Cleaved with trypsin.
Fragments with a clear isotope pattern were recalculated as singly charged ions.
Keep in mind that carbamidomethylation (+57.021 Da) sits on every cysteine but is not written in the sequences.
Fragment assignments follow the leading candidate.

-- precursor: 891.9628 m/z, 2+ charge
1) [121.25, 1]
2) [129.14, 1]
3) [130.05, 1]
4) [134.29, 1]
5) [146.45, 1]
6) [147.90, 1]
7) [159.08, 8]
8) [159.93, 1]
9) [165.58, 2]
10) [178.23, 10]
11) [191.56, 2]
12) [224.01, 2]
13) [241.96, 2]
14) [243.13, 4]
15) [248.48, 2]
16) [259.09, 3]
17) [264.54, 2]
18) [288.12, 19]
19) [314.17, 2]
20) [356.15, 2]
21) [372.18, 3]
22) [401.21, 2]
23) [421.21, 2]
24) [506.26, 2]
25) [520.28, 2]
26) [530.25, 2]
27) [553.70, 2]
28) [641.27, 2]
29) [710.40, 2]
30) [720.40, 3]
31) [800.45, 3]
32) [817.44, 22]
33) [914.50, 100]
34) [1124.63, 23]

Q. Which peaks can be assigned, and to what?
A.
ion	m/z
b2	159.08
int. EL	243.13
int. EE	259.09
b3	288.12
int. AEL	314.17
int. EEP	356.15
int. ELE	372.18
b4	401.21
int. PPPE	421.21
int. PPPEV	520.28
b5	530.25
b6-H2O	641.27
y6	720.40
y7	817.44
y8	914.50
y10	1124.63

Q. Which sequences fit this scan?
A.
#1 SAELEEPLPPPEVTFK | high, 99%

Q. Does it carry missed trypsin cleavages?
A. None present.

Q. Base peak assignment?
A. Peak m/z 914.50 -> y8: the last 8 residues (PPPEVTFK), charge 1+.

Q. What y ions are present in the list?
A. y6, y7, y8 and y10.